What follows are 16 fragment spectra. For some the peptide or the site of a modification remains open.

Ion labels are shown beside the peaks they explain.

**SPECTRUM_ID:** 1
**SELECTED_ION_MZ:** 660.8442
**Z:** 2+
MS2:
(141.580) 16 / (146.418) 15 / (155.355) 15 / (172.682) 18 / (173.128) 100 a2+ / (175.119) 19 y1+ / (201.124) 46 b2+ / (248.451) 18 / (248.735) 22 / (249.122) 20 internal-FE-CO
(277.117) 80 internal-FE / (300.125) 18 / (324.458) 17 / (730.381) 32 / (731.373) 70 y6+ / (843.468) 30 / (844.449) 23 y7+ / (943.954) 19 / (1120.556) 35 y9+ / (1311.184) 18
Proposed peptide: SIFEIAQELN[Deamidated]R (tentative, 55%); SIFEIAQ[Deamidated]ELNR (speculative, 20%)
Same sequence; the site is what is uncertain.
Measured neutral mass: 1319.674 Da

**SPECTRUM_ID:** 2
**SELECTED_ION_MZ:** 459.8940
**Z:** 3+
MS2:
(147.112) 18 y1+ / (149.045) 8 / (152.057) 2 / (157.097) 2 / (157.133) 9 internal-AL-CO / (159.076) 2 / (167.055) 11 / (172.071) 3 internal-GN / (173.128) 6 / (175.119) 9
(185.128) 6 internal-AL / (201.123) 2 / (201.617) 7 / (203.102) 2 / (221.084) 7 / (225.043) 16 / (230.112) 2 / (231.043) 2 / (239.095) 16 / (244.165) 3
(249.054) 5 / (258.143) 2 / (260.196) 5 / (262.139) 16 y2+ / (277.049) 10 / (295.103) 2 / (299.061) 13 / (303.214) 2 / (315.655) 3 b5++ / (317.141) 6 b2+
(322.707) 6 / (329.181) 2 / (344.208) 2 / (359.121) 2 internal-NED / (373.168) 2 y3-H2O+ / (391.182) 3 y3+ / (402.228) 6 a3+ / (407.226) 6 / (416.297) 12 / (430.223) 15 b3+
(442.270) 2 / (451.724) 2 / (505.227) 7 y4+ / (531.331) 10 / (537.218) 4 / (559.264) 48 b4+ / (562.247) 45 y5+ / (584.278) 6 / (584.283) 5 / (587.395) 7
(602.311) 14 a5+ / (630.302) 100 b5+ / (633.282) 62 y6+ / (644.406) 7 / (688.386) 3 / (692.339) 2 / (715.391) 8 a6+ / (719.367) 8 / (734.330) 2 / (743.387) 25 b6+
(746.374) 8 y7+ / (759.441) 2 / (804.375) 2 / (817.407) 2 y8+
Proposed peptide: RC[Carbamidomethyl]IEALAGNEDK via the M+2 peak (firm, 99%)
Intensity explained: 64%
Bond coverage: 10 of 11
Measured neutral mass: 1376.660 Da (M+2 peak)

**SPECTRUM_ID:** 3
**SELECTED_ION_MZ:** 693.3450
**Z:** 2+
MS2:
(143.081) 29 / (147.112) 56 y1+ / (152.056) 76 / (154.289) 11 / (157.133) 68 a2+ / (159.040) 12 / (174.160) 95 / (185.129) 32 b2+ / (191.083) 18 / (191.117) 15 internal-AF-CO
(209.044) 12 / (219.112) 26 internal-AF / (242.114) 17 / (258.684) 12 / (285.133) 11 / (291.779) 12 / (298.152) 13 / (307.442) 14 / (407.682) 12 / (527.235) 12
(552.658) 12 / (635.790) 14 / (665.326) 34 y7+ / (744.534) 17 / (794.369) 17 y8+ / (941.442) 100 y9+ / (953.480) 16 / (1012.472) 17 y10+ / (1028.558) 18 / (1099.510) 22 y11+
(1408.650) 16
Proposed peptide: ALTSAFEAGGADFK via the M+1 peak (firm, 99%)
Intensity explained: 46%
Bond coverage: 7 of 13
Measured neutral mass: 1384.675 Da (M+1 peak)

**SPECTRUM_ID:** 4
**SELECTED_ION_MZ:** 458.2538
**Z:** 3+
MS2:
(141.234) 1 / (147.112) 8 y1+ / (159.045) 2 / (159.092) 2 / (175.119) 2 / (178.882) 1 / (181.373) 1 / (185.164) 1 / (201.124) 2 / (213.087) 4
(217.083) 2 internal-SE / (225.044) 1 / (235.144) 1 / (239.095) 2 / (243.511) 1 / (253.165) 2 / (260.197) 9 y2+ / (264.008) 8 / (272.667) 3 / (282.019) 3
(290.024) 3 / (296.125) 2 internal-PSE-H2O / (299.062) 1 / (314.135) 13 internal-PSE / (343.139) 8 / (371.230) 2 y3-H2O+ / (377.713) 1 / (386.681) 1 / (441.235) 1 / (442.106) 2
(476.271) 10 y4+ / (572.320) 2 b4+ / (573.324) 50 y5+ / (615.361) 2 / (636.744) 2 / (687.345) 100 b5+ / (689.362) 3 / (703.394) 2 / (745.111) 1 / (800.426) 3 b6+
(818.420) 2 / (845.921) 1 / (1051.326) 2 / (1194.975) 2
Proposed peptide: [Delta:H(2)C(2)]-LREFDLPSELK (tentative, 60%)
Measured neutral mass: 1371.740 Da

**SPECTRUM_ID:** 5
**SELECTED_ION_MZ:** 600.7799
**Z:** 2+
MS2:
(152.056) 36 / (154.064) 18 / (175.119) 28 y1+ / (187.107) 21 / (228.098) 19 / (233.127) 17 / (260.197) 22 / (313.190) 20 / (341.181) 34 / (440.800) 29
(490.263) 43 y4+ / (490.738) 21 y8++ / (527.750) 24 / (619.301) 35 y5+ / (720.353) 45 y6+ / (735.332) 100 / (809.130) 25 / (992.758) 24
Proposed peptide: YGPYTEN[Deamidated]SIR (good, 90%)
Error: -0.5 ppm
Intensity explained: 31%
Bond coverage: 5 of 9
Species: Caenorhabditis elegans
Measured neutral mass: 1199.545 Da

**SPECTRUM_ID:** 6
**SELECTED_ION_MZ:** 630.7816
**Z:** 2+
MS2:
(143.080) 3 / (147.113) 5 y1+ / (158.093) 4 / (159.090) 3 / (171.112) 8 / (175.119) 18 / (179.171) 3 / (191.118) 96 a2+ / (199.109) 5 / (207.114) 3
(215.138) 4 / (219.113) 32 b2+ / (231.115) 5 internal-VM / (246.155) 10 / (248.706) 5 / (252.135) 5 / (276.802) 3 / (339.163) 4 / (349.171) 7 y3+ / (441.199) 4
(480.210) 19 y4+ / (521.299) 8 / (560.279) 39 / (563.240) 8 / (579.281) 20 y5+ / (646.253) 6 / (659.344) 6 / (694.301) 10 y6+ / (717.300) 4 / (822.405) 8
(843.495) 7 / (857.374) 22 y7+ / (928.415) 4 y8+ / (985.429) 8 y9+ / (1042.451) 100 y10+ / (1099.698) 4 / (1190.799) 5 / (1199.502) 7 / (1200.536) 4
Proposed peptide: AFGGAYDVMS[Formyl]SK (tentative, 45%); AFGGAYDVMSS[Formyl]K (tentative, 45%)
Same sequence; the site is what is uncertain.
Species: Caenorhabditis elegans
Measured neutral mass: 1259.549 Da

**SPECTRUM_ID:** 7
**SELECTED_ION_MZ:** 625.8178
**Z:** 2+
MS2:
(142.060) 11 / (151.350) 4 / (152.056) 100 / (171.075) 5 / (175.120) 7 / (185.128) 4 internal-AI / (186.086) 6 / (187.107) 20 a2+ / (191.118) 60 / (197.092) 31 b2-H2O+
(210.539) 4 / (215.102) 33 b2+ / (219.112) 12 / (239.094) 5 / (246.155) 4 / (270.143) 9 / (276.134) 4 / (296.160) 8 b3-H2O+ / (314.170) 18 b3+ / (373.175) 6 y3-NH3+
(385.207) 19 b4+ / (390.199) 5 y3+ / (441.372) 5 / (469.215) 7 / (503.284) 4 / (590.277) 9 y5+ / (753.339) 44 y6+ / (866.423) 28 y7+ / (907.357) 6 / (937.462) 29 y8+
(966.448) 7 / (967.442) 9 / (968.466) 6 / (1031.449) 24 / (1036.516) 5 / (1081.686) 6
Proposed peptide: [Delta:H(2)C(2)]-TSVAIYAEQDK (good, 85%)
Error: +1.6 ppm
Intensity explained: 45%
Bond coverage: 6 of 10
Species: Caenorhabditis elegans
Measured neutral mass: 1249.621 Da

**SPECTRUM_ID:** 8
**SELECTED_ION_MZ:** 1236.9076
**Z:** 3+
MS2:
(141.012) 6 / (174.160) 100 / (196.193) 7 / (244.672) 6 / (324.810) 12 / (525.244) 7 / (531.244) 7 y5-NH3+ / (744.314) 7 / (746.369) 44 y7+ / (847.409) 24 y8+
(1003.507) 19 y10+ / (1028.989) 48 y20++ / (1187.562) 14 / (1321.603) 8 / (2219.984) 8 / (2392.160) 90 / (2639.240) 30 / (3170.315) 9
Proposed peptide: ESLSSGYGSSLPGSGPSTPPSESNIEEAGVTPTNAESK via the M+1 peak (tentative, 60%)
Measured neutral mass: 3707.701 Da (M+1 peak)

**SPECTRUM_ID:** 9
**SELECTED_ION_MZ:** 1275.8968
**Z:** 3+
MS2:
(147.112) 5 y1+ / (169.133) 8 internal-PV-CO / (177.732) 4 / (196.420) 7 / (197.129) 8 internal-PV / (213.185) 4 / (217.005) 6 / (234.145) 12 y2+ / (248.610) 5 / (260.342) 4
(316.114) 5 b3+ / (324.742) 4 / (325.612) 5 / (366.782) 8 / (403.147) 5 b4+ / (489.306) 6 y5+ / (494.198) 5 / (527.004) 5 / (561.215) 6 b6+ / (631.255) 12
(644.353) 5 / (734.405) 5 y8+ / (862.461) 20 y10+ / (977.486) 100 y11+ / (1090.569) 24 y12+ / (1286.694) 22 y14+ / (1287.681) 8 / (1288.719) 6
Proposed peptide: DEASSAVTSDEEDQEDLATTDSENPVIN[Deamidated]GASSAAALSK (good, 90%)
Error: -0.9 ppm
Intensity explained: 72%
Bond coverage: 11 of 37
Species: Caenorhabditis elegans
Measured neutral mass: 3824.669 Da

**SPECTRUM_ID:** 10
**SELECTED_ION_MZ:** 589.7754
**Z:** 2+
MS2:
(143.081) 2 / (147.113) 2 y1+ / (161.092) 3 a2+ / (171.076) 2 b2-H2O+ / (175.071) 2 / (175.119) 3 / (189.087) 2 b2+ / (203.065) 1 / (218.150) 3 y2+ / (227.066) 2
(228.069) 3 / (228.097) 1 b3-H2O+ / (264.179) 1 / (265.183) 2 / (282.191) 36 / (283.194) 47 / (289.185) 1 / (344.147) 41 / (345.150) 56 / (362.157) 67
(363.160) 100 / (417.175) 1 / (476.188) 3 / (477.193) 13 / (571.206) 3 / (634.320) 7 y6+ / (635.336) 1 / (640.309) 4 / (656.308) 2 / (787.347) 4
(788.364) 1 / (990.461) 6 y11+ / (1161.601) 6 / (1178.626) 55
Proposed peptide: STGGGANPFGDAK (fair, 75%)
Measured neutral mass: 1177.536 Da

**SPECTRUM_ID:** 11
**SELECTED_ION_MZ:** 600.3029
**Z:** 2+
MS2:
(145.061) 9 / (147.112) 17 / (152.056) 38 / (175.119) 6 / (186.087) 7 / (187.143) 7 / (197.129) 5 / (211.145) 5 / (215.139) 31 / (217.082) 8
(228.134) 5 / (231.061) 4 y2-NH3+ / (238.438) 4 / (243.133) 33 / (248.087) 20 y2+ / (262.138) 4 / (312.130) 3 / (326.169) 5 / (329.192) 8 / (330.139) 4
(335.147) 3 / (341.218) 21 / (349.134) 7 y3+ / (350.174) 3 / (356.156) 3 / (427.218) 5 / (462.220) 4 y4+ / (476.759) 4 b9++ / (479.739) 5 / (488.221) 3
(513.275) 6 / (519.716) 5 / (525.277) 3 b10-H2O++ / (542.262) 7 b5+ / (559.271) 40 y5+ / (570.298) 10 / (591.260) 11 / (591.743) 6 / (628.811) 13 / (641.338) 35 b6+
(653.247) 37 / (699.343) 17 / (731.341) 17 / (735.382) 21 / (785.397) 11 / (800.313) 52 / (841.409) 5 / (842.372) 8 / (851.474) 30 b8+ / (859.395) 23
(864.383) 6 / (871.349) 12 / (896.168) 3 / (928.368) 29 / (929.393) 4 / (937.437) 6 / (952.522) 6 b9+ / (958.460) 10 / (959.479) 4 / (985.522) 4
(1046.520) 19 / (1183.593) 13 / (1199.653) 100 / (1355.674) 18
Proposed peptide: VDGNRVPITDN (firm, 99%)
Error: -2.5 ppm
Intensity explained: 18%
Bond coverage: 5 of 10
Species: Caenorhabditis elegans
Measured neutral mass: 1198.591 Da

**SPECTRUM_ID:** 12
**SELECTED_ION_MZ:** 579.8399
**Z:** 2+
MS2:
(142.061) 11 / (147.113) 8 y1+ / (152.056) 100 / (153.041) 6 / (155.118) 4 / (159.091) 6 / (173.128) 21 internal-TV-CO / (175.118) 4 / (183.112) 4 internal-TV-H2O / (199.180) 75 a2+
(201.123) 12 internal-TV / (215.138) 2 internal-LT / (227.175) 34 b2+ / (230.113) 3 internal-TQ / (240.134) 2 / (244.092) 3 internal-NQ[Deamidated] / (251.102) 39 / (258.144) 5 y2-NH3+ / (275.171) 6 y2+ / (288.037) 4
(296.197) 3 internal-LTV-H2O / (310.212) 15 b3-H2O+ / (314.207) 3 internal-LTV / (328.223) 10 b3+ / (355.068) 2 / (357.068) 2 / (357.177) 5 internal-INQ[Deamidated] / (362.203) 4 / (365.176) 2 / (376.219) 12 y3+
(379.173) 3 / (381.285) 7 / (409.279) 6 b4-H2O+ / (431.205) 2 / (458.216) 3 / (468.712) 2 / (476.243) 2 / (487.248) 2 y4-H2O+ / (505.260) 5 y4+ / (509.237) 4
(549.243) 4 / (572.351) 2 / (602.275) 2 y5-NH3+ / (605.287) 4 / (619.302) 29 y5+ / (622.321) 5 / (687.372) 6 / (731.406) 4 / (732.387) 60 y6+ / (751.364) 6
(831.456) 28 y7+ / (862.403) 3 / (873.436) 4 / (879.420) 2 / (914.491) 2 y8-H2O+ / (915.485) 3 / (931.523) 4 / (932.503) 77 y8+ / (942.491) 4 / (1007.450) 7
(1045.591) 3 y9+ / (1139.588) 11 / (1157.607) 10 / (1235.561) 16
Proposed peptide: LLTVINQ[Deamidated]TQK (good, 95%)
Error: -0.3 ppm
Intensity explained: 59%
Bond coverage: 9 of 9
Species: Caenorhabditis elegans
Measured neutral mass: 1157.665 Da

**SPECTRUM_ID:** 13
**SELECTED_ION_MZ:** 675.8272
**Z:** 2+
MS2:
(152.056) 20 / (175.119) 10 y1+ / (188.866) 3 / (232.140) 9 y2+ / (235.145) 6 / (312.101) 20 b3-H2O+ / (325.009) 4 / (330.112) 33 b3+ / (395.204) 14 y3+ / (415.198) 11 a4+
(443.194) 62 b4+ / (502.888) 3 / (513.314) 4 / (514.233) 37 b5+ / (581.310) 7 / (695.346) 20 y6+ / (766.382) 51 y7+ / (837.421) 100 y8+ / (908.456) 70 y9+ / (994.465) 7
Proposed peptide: C[Pyro-carbamidomethyl]SVLAAANSVYGR (fair, 70%)
Measured neutral mass: 1349.640 Da

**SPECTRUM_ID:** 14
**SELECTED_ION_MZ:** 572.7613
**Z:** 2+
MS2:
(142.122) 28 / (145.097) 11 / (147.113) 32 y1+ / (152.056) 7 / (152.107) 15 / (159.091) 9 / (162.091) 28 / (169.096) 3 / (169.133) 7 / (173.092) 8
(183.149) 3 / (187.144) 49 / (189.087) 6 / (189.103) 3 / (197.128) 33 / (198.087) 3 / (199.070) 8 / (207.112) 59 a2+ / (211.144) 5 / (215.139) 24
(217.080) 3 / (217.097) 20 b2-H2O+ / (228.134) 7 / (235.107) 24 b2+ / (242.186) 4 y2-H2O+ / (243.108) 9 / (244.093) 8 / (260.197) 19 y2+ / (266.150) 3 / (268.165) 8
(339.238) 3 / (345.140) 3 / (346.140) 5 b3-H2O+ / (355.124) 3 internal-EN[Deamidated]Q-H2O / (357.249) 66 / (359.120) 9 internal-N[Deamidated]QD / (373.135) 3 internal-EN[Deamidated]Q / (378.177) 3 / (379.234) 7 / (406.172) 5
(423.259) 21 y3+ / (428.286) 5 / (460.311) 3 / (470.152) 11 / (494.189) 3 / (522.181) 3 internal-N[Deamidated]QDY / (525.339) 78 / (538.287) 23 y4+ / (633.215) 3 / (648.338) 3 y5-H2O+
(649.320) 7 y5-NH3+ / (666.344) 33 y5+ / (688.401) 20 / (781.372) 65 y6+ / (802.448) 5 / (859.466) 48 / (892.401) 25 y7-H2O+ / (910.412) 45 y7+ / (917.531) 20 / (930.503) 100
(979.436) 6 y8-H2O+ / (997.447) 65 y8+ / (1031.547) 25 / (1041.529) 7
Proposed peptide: FSEN[Deamidated]QDYLK (firm, 99%)
Error: -0.3 ppm
Intensity explained: 40%
Bond coverage: 8 of 8
Species: Caenorhabditis elegans
Measured neutral mass: 1143.508 Da

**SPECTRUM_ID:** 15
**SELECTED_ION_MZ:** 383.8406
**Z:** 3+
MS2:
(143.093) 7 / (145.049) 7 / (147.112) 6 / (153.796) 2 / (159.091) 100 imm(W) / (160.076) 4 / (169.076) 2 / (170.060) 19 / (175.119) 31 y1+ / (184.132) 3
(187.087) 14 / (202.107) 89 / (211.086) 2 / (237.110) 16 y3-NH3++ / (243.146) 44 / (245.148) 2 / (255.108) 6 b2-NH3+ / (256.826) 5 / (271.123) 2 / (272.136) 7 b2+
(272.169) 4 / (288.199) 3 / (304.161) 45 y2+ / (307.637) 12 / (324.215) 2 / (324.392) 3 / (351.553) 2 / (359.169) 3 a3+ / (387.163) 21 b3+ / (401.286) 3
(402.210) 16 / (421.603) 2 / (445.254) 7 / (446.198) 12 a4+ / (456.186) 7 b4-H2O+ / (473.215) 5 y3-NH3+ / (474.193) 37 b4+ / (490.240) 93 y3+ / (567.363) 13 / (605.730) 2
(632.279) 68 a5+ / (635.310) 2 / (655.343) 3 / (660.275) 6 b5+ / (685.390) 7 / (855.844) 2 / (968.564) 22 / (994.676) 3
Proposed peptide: DRN[Deamidated]SWWER (firm, 99%)
Error: +0.0 ppm
Intensity explained: 59%
Bond coverage: 6 of 7
Species: Caenorhabditis elegans
Measured neutral mass: 1148.500 Da

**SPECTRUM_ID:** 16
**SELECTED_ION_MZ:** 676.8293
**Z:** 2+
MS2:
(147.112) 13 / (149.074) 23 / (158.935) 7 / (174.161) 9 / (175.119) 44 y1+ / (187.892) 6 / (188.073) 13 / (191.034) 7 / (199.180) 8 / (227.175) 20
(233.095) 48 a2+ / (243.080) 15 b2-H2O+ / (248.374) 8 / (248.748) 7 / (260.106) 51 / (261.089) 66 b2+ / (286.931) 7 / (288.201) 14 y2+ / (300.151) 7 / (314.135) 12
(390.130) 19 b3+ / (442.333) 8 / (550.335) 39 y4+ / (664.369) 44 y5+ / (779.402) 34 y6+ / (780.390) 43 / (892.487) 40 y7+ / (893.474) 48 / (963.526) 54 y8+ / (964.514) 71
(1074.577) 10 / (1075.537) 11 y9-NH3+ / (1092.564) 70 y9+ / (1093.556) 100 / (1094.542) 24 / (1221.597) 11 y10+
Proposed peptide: MQ[Deamidated]EALDNYVIR (fair, 70%)
Measured neutral mass: 1351.644 Da

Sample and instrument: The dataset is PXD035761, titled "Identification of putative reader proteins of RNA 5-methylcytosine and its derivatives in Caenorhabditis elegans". Source organism: Caenorhabditis elegans. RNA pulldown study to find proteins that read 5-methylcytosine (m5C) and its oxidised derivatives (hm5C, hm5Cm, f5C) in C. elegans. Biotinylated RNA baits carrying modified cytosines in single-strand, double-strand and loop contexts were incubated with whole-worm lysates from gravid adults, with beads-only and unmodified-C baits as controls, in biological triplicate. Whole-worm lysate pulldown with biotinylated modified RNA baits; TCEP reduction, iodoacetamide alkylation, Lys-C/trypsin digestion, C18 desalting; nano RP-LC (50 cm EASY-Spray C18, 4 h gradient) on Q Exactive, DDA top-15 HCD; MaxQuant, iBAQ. Enzymatic digestion was performed using trypsin. The instrument in this experiment was Q Exactive. The peak lists were processed by MaxQuant, which moves fragments of known charge to their 1+ m/z.